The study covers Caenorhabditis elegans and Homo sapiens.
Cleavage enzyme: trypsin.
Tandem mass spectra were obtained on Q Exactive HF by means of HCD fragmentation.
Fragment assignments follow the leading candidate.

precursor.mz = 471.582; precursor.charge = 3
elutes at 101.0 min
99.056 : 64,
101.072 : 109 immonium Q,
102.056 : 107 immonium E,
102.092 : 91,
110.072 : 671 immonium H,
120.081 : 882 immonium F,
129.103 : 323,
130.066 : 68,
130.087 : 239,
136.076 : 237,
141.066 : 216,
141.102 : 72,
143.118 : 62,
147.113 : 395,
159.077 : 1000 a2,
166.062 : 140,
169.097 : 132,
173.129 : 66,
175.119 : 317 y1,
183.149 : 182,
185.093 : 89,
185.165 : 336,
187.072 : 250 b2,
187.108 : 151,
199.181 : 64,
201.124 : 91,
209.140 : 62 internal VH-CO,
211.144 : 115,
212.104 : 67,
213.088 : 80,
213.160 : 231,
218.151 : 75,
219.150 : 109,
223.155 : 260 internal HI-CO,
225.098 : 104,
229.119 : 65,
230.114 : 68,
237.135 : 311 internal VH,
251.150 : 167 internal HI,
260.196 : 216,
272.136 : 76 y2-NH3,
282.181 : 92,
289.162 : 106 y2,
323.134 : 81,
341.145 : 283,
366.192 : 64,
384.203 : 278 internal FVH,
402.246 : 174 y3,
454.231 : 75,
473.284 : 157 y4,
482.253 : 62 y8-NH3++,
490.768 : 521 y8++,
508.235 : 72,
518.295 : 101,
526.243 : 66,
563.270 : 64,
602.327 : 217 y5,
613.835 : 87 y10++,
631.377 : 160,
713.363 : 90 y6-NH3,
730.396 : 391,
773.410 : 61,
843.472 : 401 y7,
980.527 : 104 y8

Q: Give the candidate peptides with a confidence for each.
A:
1. DAFVHIQEALNR (0.99)

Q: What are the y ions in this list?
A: y1, y2, y3, y4, y5, y7, y8 and y10.

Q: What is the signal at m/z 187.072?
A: m/z 187.072, ion b2, the first 2 residues (DA), charge 1+.

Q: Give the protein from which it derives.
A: Glycogenin-1 (gyg-1, H2KYQ5, Caenorhabditis elegans), residues 414 to 425.